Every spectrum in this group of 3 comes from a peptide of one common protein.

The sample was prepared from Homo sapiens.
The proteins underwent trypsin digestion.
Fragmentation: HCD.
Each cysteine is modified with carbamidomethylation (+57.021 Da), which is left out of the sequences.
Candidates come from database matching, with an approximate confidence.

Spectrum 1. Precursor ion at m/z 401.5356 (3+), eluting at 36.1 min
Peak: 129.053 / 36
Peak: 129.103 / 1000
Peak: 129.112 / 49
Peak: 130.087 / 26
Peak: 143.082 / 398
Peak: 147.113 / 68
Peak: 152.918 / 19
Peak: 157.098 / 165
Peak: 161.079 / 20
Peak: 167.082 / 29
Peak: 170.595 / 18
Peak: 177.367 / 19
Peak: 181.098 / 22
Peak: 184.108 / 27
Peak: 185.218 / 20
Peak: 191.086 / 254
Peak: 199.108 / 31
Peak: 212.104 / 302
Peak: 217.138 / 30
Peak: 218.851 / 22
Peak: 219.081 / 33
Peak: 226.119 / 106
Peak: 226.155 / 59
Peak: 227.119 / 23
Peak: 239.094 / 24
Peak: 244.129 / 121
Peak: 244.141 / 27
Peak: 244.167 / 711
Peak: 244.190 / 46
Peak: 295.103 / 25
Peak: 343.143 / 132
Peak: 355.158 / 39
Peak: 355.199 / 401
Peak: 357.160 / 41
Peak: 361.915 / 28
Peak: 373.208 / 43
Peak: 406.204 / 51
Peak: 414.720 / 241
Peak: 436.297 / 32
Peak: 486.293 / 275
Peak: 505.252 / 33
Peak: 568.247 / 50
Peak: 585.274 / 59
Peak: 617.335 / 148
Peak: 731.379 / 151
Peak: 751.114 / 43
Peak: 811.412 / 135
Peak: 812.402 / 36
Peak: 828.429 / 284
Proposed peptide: GVSMPNMLEPK - almost certain, 99%
Peak assignments: 129.10 -> a2, 244.17 -> y2, 355.20 -> y3-H2O, 212.10 -> int. PN, 828.43 -> y7, 486.29 -> y4, 191.09 -> int. SM-CO, 414.72 -> y7²⁺, 157.10 -> b2, 731.38 -> y6, 617.34 -> y5, 811.41 -> y7-NH3, 343.14 -> int. MPN, 244.13 -> b3, 226.12 -> b3-H2O, 147.11 -> y1, 585.27 -> int. PNMLE, 226.16 -> y2-H2O, 406.20 -> y7-NH3²⁺, 373.21 -> y3, 357.16 -> b4-H2O, 219.08 -> int. SM, 184.11 -> int. PN-CO, 130.09 -> y1-NH3

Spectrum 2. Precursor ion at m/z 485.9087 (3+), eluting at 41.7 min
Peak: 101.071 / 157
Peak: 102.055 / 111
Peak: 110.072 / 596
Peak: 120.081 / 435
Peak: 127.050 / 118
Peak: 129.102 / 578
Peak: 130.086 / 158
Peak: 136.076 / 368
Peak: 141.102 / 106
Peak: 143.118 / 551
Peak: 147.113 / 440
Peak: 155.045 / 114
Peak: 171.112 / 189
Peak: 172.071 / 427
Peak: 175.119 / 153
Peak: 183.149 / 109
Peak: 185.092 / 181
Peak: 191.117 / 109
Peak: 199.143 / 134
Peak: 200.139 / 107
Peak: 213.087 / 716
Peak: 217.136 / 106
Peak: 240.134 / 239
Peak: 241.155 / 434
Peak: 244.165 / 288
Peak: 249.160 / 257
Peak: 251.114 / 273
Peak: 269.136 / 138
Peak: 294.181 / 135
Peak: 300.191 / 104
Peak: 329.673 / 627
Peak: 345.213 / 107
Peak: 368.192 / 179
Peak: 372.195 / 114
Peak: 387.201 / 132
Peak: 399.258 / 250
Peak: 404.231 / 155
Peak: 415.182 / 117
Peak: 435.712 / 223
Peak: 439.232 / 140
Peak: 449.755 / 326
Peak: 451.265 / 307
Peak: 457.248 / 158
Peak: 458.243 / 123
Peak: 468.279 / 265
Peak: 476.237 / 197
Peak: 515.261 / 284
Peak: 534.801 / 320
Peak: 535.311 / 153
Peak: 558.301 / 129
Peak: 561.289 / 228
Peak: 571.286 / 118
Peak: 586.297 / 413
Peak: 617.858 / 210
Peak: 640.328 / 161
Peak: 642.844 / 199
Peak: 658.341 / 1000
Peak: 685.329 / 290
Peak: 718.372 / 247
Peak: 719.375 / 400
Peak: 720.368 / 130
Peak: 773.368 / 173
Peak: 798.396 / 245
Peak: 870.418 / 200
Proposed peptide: FPAAQAPDPSETPK - almost certain, 99%
Peak assignments: 658.34 -> y6, 329.67 -> y6²⁺, 129.10 -> y1-H2O, 147.11 -> y1, 120.08 -> immonium F, 586.30 -> b6, 244.17 -> y2, 515.26 -> b5, 240.13 -> int. PAA, 561.29 -> y5, 435.71 -> y8²⁺, 870.42 -> y8, 368.19 -> int. PAAQ, 773.37 -> y7, 640.33 -> y6-H2O, 130.09 -> y1-NH3, 101.07 -> immonium Q, 439.23 -> int. PAAQA, 387.20 -> b4, 558.30 -> a6, 415.18 -> int. PSET, 102.06 -> immonium E, 345.21 -> y3, 217.14 -> a2

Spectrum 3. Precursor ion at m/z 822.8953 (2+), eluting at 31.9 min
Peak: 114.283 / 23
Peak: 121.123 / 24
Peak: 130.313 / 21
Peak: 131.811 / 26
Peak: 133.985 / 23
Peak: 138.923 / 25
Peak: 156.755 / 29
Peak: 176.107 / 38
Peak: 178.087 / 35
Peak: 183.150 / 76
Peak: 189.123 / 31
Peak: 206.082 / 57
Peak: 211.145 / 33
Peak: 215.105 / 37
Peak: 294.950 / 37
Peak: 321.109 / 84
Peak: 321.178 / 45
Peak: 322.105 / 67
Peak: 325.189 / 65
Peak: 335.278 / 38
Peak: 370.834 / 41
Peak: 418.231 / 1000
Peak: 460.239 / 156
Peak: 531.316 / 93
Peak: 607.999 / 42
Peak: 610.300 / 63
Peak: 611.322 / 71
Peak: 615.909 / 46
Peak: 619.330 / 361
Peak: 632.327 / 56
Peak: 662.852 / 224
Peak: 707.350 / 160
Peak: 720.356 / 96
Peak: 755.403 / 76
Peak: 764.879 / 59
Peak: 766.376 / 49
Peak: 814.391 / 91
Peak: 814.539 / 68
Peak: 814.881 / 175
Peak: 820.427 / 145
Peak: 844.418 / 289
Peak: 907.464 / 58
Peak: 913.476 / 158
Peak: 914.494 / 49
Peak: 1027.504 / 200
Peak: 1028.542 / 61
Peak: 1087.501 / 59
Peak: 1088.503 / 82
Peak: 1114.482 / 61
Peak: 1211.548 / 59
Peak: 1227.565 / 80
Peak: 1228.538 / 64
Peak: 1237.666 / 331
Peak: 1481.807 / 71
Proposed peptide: [Acetyl]-YDSPINSASHIPSSK - almost certain, 99%
Peak assignments: 418.23 -> y4, 619.33 -> y12²⁺, 1237.67 -> y12, 662.85 -> y13²⁺, 913.48 -> y9, 720.36 -> y14²⁺, 531.32 -> y5, 814.39 -> prec-NH3²⁺, 321.11 -> b2, 1227.57 -> b11, 183.15 -> int. PI-CO, 755.40 -> y7, 325.19 -> int. PIN, 1114.48 -> b10, 206.08 -> b1, 321.18 -> y3, 178.09 -> a1, 211.15 -> int. PI

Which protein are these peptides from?
Actin-binding LIM protein 1 (ABLIM1, O14639).

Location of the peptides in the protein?
FPAAQAPDPSETPK (550-563), YDSPINSASHIPSSK (638-652), GVSMPNMLEPK (704-714).

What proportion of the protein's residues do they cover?
40 of its 778 residues (5%).